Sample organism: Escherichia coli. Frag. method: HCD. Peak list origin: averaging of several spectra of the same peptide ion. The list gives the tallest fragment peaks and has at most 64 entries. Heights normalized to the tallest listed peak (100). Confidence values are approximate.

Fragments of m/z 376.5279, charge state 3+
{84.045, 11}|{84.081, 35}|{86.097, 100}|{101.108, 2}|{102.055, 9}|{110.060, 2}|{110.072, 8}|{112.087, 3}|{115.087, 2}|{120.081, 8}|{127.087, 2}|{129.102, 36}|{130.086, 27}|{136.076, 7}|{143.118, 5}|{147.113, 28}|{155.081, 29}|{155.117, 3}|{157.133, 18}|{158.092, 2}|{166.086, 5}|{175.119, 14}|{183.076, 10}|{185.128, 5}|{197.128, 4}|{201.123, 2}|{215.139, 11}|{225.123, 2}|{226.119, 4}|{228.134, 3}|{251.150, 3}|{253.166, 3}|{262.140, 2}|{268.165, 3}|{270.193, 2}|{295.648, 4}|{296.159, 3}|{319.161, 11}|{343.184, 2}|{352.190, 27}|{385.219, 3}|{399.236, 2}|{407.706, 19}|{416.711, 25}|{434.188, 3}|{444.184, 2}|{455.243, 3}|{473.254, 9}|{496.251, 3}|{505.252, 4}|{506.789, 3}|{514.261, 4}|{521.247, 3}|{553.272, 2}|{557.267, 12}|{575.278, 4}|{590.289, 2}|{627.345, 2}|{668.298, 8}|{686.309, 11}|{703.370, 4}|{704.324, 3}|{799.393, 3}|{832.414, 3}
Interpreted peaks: 84.045 [a1+]; 84.081 [imm(K-NH3)]; 86.097 [imm(L/I)]; 101.108 [imm(K)]; 102.055 [imm(E)]; 112.087 [imm(R-NH3)]; 129.102 [y1-H2O+]; 130.086 [y1-NH3+]; 147.113 [y1+]; 155.081 [a2+]; 157.133 [int AL-CO]; 183.076 [b2+]; 185.128 [int AL]; 262.140 [y2+]; 268.165 [a3+]; 270.193 [int LR]; 295.648 [y5++]; 296.159 [b3+]; 319.161 [y3+]; 343.184 [y6-H2O++]; 352.190 [y6++]; 385.219 [int LRD]; 399.236 [int ELR]; 407.706 [y7-H2O++]; 416.711 [y7++]; 434.188 [y4+]; 444.184 [int RDGD]; 473.254 [y8++]; 514.261 [int ELRD]; 590.289 [y5+]; 703.370 [y6+]; 832.414 [y7+]
Call: E[Glu->pyro-Glu]ALELRDGDK - confident, 99%
Modifications: cyclisation to pyroglutamate on E1
Formula: C47H78N14O18
Calculated monoisotopic mass: 1126.5619 Da
Intensity explained: 75%
Organism: Escherichia coli
Order taken from the database: E1-A2